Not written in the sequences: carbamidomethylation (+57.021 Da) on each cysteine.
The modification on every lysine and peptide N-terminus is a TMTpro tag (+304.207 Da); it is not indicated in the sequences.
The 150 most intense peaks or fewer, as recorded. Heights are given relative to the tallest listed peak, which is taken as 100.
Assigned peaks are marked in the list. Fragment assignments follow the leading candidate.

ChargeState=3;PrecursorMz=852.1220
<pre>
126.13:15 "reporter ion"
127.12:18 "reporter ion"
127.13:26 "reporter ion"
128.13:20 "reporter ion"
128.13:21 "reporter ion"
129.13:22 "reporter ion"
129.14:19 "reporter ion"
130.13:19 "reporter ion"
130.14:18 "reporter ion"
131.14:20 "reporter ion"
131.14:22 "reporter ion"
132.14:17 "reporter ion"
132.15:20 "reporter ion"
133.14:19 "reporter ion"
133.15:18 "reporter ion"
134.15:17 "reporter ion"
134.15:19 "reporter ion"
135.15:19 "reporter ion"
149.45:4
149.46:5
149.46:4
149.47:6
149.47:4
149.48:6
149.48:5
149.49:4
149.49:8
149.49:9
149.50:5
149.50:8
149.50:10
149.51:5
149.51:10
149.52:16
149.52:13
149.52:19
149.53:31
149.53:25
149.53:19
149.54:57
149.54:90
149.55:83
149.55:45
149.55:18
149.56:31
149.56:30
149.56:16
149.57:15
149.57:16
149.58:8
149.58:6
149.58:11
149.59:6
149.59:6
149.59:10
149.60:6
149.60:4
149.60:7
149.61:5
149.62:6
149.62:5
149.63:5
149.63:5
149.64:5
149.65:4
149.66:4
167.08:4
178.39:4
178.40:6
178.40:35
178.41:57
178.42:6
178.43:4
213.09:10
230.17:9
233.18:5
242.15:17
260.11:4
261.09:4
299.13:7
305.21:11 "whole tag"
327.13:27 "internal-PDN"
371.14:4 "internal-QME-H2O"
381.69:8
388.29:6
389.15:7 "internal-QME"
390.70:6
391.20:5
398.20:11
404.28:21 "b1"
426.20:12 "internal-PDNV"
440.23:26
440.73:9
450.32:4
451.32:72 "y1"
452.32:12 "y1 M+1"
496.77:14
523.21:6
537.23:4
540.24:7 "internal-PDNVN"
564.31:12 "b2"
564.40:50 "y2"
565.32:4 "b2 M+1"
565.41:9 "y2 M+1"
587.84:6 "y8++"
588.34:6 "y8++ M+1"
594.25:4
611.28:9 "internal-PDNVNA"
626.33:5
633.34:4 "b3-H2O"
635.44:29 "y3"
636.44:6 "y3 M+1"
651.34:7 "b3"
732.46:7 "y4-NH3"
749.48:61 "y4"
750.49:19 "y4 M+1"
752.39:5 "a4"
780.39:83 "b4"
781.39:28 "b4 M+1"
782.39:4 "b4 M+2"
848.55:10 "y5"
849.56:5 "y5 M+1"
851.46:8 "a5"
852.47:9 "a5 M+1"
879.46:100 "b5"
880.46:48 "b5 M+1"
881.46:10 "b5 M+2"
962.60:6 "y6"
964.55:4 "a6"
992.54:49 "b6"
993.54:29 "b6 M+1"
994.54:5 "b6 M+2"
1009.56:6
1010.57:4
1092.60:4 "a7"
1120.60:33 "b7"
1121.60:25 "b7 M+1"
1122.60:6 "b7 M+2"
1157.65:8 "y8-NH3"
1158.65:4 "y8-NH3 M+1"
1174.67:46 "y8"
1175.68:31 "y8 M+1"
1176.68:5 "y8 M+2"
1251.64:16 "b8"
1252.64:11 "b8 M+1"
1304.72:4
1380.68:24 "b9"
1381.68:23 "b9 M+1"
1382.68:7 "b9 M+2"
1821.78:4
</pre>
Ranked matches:
#1 VCSEVLQMEPDNVNALK	high
Mass error: +0.5 ppm
Share of listed intensity explained: 58%
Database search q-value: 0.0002
From protein: DnaJ homolog subfamily C member 3 (DNAJC3, Q13217)
Position in protein: 328-344
Organism: Homo sapiens
Neutral mass: 2553.344 Da
Order taken from the database: P10-D11

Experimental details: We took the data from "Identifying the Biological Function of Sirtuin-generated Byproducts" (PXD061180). The sample under study is from Homo sapiens. Digest: trypsin. The mass spectrometer used was Orbitrap Fusion Lumos, with HCD as the fragmentation method.